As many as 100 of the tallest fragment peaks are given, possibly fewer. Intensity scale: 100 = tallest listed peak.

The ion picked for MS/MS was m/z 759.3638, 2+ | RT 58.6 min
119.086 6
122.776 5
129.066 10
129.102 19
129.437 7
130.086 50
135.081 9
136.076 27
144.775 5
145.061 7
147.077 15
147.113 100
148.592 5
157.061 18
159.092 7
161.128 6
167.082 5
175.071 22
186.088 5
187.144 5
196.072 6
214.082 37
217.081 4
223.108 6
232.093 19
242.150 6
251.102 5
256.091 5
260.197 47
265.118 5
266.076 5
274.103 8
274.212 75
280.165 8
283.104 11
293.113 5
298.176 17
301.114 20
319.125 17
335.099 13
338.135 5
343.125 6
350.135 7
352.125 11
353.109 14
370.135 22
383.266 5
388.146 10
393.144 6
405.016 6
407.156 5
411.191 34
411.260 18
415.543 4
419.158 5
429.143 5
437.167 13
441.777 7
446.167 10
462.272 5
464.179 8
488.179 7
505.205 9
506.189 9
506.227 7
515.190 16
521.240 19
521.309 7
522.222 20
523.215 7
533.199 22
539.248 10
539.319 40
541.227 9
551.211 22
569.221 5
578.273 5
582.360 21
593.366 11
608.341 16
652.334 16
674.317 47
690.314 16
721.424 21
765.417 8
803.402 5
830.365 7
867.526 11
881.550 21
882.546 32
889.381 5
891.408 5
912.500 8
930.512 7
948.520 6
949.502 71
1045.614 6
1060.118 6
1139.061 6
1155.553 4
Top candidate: SSGSSYPSLLQC[+47.9847]LK
Certainty: fairly confident
Precursor error: +3.4 ppm
Share of listed intensity explained: 51%
Bond coverage: 10 of 13
Protein match: Trypsin (P00761)
Position in protein: 134-147
Species: Sus scrofa
Order not shown by the fragments: S5-Y6, P7-S8
Ions assigned: 129.10 -> y1-H2O, 130.09 -> y1-NH3, 136.08 -> immonium Y, 147.08 -> a2, 147.11 -> y1, 157.06 -> b2-H2O, 175.07 -> b2, 214.08 -> b3-H2O, 232.09 -> b3, 260.20 -> y2, 280.17 -> PSL-H2O internal, 298.18 -> PSL internal, 301.11 -> b4-H2O, 319.13 -> b4, 338.14 -> SSY internal, 388.15 -> b5-H2O, 393.14 -> LQC[+47.9847] internal, 411.19 -> y3, 411.26 -> PSLL internal, 506.23 -> LLQC[+47.9847] internal, 521.24 -> y4-H2O, 522.22 -> y4-NH3, 539.25 -> y4, 539.32 -> PSLLQ internal, 541.23 -> a6, 551.21 -> b6-H2O, 569.22 -> b6, 652.33 -> y5, 690.31 -> PSLLQC[+47.9847] internal, 765.42 -> y6, 949.50 -> y8

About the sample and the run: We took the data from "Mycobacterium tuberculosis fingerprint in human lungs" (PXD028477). The study's record names Homo sapiens and Mycobacterium tuberculosis H37Rv. Experimental condition: material: exhaled breath condensate; extract: total protein, trypsin digest. Enzyme: trypsin. What were the spectra measured on? Q Exactive HF-X.